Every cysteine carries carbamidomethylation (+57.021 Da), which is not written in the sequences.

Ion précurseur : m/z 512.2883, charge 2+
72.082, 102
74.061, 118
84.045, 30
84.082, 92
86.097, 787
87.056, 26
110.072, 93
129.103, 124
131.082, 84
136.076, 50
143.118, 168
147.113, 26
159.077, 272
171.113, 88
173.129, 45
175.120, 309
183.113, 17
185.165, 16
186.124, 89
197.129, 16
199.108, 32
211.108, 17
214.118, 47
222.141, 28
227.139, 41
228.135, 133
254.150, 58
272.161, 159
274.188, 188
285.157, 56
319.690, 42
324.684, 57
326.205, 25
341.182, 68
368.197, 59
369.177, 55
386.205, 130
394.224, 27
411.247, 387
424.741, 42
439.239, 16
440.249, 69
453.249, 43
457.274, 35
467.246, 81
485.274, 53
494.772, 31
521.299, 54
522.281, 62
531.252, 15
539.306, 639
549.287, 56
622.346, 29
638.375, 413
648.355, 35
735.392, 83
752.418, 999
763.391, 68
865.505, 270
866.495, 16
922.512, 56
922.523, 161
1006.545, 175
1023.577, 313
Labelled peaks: 72.08 -> V immonium, 74.06 -> a1, 84.05 -> Q-NH3 immonium, 86.10 -> L/I immonium, 87.06 -> N immonium, 110.07 -> H immonium, 131.08 -> a2, 143.12 -> internal GL-CO, 159.08 -> b2, 171.11 -> internal GL, 175.12 -> y1, 186.12 -> internal NV-CO, 214.12 -> internal NV, 228.14 -> internal LN, 254.15 -> b3-H2O, 272.16 -> b3, 274.19 -> y2, 285.16 -> internal GLN, 319.69 -> y5^2+, 368.20 -> b4-H2O, 369.18 -> b4-NH3, 386.21 -> b4, 394.22 -> y3-NH3, 411.25 -> y3, 424.74 -> y7-NH3^2+, 453.25 -> y8-NH3^2+, 485.27 -> b5, 521.30 -> y4-H2O, 522.28 -> y4-NH3, 539.31 -> y4, 638.38 -> y5, 735.39 -> y6-NH3, 752.42 -> y6, 865.51 -> y7, 922.52 -> y8, 1023.58 -> precursor
ID: TGLNVQHVR
Reliability: very high, 99%
Modified residues: none
Molecular formula: C43H74N16O13
Calculated mass: 1022.5621 Da
Error: -0.1 ppm
Share of listed intensity explained: 83%
Backbone bonds with an ion: 8 of 8
From protein: Pyruvate carboxylase (SMACR_05967, A0A8S8ZUM7)
Species: Sordaria macrospora
Termini: one end was not made by the enzyme
Stretches of unproven order: none

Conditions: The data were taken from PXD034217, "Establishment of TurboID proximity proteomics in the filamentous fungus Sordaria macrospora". This sample is of Sordaria macrospora origin. Mycelium ground in liquid nitrogen, lysed, SDS-denatured; biotinylated proteins enriched on Strep-Tactin Sepharose, short SDS-PAGE, in-gel trypsin digest, C18 StageTips; nanoLC C18 50 cm, Q Exactive HF, HCD, label-free quantification (MaxQuant). The sample: material: mycelium; medium: Sordaria Westergaard's medium with 50 nM biotin and 40 mg/L arginine; time: 4 days growth; treatment: biotin boost 10 µM, 30 min; extract: biotin affinity purification (Strep-Tactin). Digestion protease: trypsin. Recorded on Q Exactive HF. Multiply charged fragments may be listed at their singly charged m/z, since the data were charge-deconvoluted.